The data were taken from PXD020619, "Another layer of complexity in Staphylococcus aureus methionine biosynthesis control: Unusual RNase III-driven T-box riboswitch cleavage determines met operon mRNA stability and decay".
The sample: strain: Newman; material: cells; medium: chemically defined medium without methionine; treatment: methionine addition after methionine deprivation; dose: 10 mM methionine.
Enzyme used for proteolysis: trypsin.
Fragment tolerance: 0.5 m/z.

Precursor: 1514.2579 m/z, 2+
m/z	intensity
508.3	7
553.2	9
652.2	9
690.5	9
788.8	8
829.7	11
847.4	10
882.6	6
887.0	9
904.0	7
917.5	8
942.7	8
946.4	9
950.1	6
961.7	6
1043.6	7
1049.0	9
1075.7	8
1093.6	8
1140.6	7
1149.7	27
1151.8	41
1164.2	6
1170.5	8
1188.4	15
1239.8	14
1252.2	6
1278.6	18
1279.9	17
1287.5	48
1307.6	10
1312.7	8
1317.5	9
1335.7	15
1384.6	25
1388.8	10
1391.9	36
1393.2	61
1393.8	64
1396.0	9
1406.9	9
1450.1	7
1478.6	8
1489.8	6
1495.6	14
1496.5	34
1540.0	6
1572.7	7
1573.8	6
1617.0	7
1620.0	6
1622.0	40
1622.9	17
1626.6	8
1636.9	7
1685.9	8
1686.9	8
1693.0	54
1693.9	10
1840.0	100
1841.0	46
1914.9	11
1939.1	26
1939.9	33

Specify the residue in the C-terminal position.
K (lysine).

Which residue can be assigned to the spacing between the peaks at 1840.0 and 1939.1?
The residue matching the gap of 99.1 is valine (V), residue mass 99.1.

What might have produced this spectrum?
EIPDASISFEVFADDLETMEK[+8.0142]EAAILK[+8.0142]
P(correct): 99%

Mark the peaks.
508.3 b(5)-18; 788.8 y(7); 917.5 y(8); 942.7 b(9)-18; 1149.7 y(10); 1151.8 y(20)(2+); 1170.5 b(11)-18; 1278.6 y(11); 1287.5 y(23)(2+); 1335.7 b(12); 1388.8 b(13)-18; 1391.9 y(12); 1393.2 y(25)(2+); 1406.9 b(13); 1489.8 y(13)-17; 1622.0 y(14); 1622.9 y(14) M+1; 1636.9 b(15); 1693.0 y(15); 1693.9 y(15) M+1; 1840.0 y(16); 1841.0 y(16) M+1; 1939.1 y(17); 1939.9 y(17) M+1

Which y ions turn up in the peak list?
y7, y8, y10, y11, y12, y14, y15, y16, y17, y20, y23 and y25.

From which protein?
Transaldolase (NWMN_1672, A0A0H3K955), residues 55 to 81.